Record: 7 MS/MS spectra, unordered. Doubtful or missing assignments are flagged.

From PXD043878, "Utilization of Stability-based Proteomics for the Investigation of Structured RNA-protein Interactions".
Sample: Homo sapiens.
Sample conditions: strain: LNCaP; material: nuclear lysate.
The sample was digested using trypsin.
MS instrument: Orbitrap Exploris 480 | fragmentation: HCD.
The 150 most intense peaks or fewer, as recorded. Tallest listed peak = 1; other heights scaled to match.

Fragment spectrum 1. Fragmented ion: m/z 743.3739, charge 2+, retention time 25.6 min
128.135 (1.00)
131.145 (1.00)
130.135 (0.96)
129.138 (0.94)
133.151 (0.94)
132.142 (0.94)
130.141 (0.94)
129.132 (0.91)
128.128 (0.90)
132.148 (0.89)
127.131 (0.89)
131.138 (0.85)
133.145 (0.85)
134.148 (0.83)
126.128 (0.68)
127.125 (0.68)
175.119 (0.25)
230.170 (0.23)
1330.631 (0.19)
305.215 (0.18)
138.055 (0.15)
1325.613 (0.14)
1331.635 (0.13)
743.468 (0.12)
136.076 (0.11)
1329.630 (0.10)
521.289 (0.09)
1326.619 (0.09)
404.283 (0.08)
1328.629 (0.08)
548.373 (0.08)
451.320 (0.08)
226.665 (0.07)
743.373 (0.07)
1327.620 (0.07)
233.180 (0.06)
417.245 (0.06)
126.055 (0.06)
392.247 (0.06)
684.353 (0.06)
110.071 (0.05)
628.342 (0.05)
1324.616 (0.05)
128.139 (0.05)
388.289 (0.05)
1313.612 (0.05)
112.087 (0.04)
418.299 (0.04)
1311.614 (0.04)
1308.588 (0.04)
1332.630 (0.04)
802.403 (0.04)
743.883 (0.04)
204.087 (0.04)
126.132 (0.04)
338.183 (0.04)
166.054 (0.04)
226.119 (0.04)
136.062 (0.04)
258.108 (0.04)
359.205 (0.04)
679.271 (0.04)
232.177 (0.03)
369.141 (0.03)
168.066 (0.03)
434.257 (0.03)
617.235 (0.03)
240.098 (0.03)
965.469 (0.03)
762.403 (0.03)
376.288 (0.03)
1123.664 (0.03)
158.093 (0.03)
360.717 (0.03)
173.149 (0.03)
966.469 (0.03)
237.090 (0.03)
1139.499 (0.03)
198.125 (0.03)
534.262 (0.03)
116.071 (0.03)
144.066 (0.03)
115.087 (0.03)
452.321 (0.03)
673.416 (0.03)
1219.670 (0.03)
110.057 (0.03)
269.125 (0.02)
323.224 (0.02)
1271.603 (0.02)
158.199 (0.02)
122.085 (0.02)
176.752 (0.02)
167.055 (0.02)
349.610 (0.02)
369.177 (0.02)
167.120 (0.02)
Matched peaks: 175.119 y1, 417.245 y3, 802.403 y6, 965.469 y7, 392.247 b1, 521.289 b2, 684.353 b3, 158.093 y1-NH3, 112.087 Imm-R-NH3, 136.076 Imm-Y, 305.215 whole tag, 126.128 tag reporter, 126.132 tag reporter, 127.125 tag reporter, 127.131 tag reporter, 128.128 tag reporter, 128.135 tag reporter, 128.139 tag reporter, 129.132 tag reporter, 129.138 tag reporter, 130.135 tag reporter, 130.141 tag reporter, 131.138 tag reporter, 131.145 tag reporter, 132.142 tag reporter, 132.148 tag reporter, 133.145 tag reporter, 133.151 tag reporter, 134.148 tag reporter, 966.469 y7 M+1
Proposed peptide: [TMTpro]-SEYQQELER - 98%
Mass error: -6.7 ppm
Bond coverage: 5 of 8
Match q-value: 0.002
Protein match: ATP synthase peripheral stalk subunit F6, mitochondrial (ATP5PF, P18859)
Position in protein: 65-73
Specificity: one end was not made by the enzyme

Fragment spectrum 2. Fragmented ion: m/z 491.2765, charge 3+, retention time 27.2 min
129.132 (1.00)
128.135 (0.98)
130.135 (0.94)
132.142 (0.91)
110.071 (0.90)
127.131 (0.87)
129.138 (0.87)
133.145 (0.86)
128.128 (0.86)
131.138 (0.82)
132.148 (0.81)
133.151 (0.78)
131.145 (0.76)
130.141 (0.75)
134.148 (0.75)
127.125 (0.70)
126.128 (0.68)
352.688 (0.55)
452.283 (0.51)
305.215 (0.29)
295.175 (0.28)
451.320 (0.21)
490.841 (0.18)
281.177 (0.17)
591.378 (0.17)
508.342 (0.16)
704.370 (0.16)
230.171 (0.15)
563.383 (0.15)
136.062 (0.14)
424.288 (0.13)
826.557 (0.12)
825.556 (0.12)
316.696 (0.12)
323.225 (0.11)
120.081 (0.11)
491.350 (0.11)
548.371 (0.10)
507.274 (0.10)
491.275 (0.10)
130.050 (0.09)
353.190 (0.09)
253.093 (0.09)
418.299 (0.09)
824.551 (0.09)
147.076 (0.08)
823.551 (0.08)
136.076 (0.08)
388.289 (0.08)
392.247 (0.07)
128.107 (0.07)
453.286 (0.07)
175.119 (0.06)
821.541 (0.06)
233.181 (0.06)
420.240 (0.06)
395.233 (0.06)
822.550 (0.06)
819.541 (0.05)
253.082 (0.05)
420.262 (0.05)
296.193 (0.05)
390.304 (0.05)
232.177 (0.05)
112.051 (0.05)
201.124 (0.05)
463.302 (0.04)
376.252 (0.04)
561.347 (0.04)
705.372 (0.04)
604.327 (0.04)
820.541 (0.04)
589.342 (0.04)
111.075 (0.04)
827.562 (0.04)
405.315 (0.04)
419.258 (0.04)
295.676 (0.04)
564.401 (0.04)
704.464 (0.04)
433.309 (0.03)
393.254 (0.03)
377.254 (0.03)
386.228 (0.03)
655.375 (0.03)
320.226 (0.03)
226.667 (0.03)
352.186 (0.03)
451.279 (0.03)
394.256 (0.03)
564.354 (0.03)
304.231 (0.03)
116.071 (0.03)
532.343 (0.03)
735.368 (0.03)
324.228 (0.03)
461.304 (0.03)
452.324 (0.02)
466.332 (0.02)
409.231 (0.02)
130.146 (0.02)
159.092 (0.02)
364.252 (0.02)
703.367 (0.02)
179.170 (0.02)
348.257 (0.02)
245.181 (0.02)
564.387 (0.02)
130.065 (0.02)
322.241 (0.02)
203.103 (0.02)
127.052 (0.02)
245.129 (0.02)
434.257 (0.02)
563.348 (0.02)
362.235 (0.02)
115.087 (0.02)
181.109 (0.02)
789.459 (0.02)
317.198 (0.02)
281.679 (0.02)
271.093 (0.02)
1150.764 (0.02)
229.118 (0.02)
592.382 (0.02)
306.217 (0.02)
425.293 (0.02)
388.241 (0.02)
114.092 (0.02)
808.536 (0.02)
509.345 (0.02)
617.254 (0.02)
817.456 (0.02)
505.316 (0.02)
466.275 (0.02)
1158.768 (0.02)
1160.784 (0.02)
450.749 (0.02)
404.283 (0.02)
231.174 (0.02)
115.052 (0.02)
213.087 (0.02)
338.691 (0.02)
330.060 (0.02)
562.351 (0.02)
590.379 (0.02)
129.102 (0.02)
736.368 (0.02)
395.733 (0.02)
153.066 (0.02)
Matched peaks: 451.320 y1, 508.342 y2, 655.375 y3, 452.283 b1, 589.342 b2, 295.175 b2++, 704.370 b3, 352.688 b3++, 817.456 b4, 409.231 b4++, 433.309 y1-H2O, 591.378 y3-CH4SO, 704.464 y4-CH4SO, 424.288 a1, 561.347 a2, 789.459 a4, 201.124 internal DI-CO, 229.118 internal DI, 253.093 internal HD, 110.071 Imm-H, 120.081 Imm-F, 305.215 whole tag, 126.128 tag reporter, 127.125 tag reporter, 127.131 tag reporter, 128.128 tag reporter, 128.135 tag reporter, 129.132 tag reporter, 129.138 tag reporter, 130.135 tag reporter, 130.141 tag reporter, 130.146 tag reporter, 131.138 tag reporter, 131.145 tag reporter, 132.142 tag reporter, 132.148 tag reporter, 133.145 tag reporter, 133.151 tag reporter, 134.148 tag reporter, 111.075 Imm-H M+1, 295.676 b2++ M+1, 306.217 whole tag M+1, 353.190 b3++ M+1, 425.293 a1 M+1, 452.324 y1 M+1, 453.286 b1 M+1, 509.345 y2 M+1, 562.351 a2 M+1, 592.382 y3-CH4SO M+1, 705.372 b3 M+1
Proposed peptide: [TMTpro]-FHDIM[Oxidation]GK[TMTpro] - 98%
Mass error: -5.0 ppm
Bond coverage: 6 of 6
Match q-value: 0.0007
Protein match: DAZ-associated protein 1 (DAZAP1, Q96EP5)
Position in protein: 175-181
Specificity: one end was not made by the enzyme

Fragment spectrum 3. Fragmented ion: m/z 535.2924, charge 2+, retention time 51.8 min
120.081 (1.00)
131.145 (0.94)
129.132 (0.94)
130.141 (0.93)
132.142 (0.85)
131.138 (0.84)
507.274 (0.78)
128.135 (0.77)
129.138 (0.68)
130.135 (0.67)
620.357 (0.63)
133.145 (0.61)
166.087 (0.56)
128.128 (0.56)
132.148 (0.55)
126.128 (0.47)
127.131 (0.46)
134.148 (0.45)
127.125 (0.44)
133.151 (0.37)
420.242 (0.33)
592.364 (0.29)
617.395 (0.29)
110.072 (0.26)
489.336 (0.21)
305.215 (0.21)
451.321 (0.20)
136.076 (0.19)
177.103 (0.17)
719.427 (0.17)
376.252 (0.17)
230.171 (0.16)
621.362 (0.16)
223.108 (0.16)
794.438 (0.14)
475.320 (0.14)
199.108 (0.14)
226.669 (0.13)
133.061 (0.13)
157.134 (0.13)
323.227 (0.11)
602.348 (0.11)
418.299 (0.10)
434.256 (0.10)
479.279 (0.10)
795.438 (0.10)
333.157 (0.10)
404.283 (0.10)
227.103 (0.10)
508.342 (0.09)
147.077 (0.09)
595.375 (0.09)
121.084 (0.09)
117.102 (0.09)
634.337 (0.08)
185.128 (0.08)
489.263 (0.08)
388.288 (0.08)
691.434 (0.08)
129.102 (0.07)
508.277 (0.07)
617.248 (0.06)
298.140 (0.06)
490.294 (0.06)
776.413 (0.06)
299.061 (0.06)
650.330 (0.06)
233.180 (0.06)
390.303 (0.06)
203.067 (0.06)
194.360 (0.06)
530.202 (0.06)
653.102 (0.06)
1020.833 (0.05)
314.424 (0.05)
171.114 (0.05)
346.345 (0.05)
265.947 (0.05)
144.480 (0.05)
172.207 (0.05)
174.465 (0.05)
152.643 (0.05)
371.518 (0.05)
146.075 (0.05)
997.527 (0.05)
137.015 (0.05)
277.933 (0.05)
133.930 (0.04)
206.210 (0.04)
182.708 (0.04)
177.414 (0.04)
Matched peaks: 166.087 y1, 223.108 y2, 420.242 b1, 507.274 b2, 620.357 b3, 719.427 b4, 333.157 y3-H2O, 489.263 b2-H2O, 602.348 b3-H2O, 479.279 a2, 592.364 a3, 691.434 a4, 120.081 Imm-F, 305.215 whole tag, 126.128 tag reporter, 127.125 tag reporter, 127.131 tag reporter, 128.128 tag reporter, 128.135 tag reporter, 129.132 tag reporter, 129.138 tag reporter, 130.135 tag reporter, 130.141 tag reporter, 131.138 tag reporter, 131.145 tag reporter, 132.142 tag reporter, 132.148 tag reporter, 133.145 tag reporter, 133.151 tag reporter, 134.148 tag reporter, 121.084 Imm-F M+1, 508.277 b2 M+1, 621.362 b3 M+1
Proposed peptide: [TMTpro]-DSIVQGF - 98%
Mass error: -6.9 ppm
Bond coverage: 6 of 6
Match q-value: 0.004
Protein match: 116 kDa U5 small nuclear ribonucleoprotein component (EFTUD2, Q15029)
Position in protein: 764-770
Specificity: one end was not made by the enzyme

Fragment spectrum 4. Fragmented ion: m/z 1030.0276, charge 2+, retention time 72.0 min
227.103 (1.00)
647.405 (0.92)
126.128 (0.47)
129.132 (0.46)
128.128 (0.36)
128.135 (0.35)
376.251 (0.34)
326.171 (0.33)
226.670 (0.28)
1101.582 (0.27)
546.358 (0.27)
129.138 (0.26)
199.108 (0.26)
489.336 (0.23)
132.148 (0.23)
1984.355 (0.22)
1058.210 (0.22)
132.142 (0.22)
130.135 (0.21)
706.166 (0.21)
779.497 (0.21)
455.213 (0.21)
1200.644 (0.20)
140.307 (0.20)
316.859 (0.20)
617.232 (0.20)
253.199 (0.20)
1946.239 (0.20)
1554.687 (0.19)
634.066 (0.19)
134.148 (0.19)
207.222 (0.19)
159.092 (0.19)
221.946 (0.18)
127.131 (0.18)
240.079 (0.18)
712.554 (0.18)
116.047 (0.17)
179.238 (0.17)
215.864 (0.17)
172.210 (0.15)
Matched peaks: 376.251 b1, 489.336 b2, 546.358 b3, 647.405 b4, 1101.582 b8, 1200.644 b9, 326.171 internal PEV, 455.213 internal PEVE, 159.092 Imm-W, 126.128 tag reporter, 127.131 tag reporter, 128.128 tag reporter, 128.135 tag reporter, 129.132 tag reporter, 129.138 tag reporter, 130.135 tag reporter, 132.142 tag reporter, 132.148 tag reporter, 134.148 tag reporter
Proposed peptide: [TMTpro]-ALGTPNNEVWPEVESL - 80%; another sequence or form - 20%

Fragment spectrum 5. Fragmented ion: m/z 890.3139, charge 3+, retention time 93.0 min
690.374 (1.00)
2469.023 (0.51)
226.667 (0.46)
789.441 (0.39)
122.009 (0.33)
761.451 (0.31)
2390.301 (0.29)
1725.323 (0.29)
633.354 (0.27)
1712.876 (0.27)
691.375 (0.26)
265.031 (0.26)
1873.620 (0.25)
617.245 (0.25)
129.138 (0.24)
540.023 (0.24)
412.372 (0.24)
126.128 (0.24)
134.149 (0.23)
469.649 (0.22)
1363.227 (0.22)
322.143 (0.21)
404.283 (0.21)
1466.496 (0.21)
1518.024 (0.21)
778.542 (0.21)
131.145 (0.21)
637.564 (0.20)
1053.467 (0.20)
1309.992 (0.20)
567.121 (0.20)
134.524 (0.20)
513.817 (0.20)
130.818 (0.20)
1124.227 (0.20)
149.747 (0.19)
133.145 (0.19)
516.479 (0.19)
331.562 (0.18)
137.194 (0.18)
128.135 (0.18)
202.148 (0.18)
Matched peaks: 404.283 b1, 633.354 b3, 690.374 b4, 789.441 b5, 1053.467 b7, 1466.496 b10, 761.451 a5, 126.128 tag reporter, 128.135 tag reporter, 129.138 tag reporter, 131.145 tag reporter, 133.145 tag reporter, 134.149 tag reporter, 691.375 b4 M+1
Proposed peptide: [TMTpro]-VNDGVC[Methylthio]DC[Methylthio]C[Methylthio]DGTDEYNSGVIC[Methylthio] - 90%
Mass error: -6.9 ppm
Bond coverage: 6 of 20
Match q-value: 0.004
Protein match: Glucosidase 2 subunit beta (PRKCSH, P14314)
Position in protein: 92-112
Specificity: one end was not made by the enzyme

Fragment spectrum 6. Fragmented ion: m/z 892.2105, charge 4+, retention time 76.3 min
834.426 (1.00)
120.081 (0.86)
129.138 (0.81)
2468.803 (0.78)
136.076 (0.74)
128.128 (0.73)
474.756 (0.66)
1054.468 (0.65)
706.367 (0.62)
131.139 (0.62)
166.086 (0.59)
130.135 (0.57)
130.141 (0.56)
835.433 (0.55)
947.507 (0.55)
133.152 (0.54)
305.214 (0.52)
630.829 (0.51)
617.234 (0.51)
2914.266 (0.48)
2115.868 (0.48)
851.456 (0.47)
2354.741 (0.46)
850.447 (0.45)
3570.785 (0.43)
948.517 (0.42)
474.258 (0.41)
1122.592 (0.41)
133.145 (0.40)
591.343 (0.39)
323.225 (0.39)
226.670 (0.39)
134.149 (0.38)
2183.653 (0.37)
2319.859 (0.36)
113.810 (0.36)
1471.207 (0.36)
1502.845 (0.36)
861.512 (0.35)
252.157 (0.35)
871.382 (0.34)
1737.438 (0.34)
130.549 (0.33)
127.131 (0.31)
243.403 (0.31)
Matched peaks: 166.086 y1, 591.343 b3, 706.367 b4, 834.426 b5, 947.507 b6, 120.081 Imm-F, 136.076 Imm-Y, 305.214 whole tag, 127.131 tag reporter, 128.128 tag reporter, 129.138 tag reporter, 130.135 tag reporter, 130.141 tag reporter, 131.139 tag reporter, 133.145 tag reporter, 133.152 tag reporter, 134.149 tag reporter, 835.433 b5 M+1, 948.517 b6 M+1
Proposed peptide: [TMTpro]-GTQDQIQNAQYLLQNSVK[TMTpro]QYADVEGF - 60%; another sequence or form - 40%

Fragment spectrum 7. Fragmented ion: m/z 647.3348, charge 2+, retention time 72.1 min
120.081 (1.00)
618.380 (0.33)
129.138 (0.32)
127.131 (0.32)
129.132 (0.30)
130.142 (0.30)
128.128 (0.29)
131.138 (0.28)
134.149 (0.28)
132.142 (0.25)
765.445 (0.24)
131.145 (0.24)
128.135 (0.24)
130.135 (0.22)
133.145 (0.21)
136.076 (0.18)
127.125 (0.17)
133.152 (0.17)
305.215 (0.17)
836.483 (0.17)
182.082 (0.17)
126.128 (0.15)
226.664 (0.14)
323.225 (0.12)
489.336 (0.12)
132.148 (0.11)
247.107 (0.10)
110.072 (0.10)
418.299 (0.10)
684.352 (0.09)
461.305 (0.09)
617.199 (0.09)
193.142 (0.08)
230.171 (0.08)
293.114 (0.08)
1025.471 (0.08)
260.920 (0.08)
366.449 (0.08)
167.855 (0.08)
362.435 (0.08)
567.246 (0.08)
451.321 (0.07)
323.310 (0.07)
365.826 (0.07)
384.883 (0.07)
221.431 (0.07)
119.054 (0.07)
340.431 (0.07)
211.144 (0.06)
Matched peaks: 182.082 y1, 418.299 b1, 489.336 b2, 618.380 b3, 765.445 b4, 836.483 b5, 293.114 y2-H2O, 120.081 Imm-F, 136.076 Imm-Y, 305.215 whole tag, 126.128 tag reporter, 127.125 tag reporter, 127.131 tag reporter, 128.128 tag reporter, 128.135 tag reporter, 129.132 tag reporter, 129.138 tag reporter, 130.135 tag reporter, 130.142 tag reporter, 131.138 tag reporter, 131.145 tag reporter, 132.142 tag reporter, 132.148 tag reporter, 133.145 tag reporter, 133.152 tag reporter, 134.149 tag reporter
Proposed peptide: [TMTpro]-IAEFAFEY - 99%
Mass error: -4.9 ppm
Bond coverage: 6 of 7
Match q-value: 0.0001
Protein match: Isocitrate dehydrogenase [NAD] subunit alpha, mitochondrial (IDH3A, P50213)
Position in protein: 179-186
Specificity: one end was not made by the enzyme